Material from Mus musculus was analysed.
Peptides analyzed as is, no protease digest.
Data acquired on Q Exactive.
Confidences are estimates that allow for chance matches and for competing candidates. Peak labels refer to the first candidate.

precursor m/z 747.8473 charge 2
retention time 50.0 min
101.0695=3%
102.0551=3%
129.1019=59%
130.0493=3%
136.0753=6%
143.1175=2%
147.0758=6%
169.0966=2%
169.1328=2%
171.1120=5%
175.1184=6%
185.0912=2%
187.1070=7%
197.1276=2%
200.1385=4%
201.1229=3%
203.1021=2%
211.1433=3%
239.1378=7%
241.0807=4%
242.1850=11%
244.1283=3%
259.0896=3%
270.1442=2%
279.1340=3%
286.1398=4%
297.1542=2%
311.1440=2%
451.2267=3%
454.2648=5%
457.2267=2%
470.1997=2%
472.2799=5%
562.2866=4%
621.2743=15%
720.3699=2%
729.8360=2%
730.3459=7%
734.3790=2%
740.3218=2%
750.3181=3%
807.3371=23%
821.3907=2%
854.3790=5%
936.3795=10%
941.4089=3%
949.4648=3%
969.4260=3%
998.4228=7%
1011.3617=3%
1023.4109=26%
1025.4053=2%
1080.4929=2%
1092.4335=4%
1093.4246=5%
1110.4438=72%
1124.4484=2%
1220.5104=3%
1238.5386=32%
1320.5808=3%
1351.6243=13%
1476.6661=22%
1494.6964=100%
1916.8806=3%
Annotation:
y1 175.12
y6 621.27
y7 750.32
y8 807.34
y9 936.38
y10 1023.41
y11 1110.44
y12 1238.54
y13 1351.62
b4 472.28
b13 1320.58
y11-H2O 1092.43
y11-NH3 1093.42
b2-H2O 239.14
b4-H2O 454.26
internal LK 242.19
imm. E 102.06
Proposed peptides:
1. [Acetyl]-TLKSSEGEGGNSMR (99%)
Formula: C58H99N19O25S | Cleavages seen: 9 of 13 | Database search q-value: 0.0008 | Protein's organism: Mus musculus | Measured neutral mass: 1493.680 Da | Residues the ladder does not order: G9-M13